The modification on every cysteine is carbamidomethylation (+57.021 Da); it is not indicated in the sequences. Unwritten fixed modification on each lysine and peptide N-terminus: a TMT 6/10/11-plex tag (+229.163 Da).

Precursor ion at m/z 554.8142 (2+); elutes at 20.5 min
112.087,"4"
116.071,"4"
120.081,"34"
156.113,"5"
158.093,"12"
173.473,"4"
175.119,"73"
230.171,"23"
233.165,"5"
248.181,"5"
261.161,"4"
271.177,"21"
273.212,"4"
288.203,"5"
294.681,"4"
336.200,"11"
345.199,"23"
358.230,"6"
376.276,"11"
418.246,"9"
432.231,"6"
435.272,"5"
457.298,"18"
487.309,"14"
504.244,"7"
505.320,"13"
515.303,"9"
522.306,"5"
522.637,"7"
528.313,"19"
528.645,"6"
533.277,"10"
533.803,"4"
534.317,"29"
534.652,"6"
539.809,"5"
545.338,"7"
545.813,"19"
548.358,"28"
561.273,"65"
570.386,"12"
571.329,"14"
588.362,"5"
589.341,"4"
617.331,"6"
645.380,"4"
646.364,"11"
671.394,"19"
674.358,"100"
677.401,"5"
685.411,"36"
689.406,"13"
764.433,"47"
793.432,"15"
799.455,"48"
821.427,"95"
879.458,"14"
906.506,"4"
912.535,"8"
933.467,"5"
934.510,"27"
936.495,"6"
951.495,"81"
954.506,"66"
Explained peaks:
y1 175.119
y2 288.203
y3 435.272
y4 548.358
y5 677.401
y6 764.433
b1 345.199
b2 432.231
b3 561.273
b4 674.358
b5 821.427
b6 934.510
y1-17 158.093
y2-17 271.177
y3-17 418.246
a3 533.277
a4 646.364
a5 793.432
prec-18(2+) 545.813
internal-LF-28 233.165
internal-LF 261.161
imm(R-17) 112.087
imm(F) 120.081
tag ion 230.171
Match: DSELFLR [0.99]
Mods: only the fixed ones | Chemical formula: C47[13C]4H82N11[15N]O15 | Bonds covered: 6 of 6 | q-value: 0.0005 | Protein: Uncharacterized protein (CHLRE_14g616650v5, A0A2K3CXM7) | Residues: 155-161 | Protein's organism: Chlamydomonas reinhardtii | Measured neutral mass: 1107.614 Da

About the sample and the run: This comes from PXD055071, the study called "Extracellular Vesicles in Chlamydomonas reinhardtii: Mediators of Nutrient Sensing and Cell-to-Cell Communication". Organism(s): Chlamydomonas reinhardtii. Sample conditions: material: extracellular vesicles from culture medium. The protease used was trypsin. Fragment spectra were generated by HCD and measured on Orbitrap Fusion.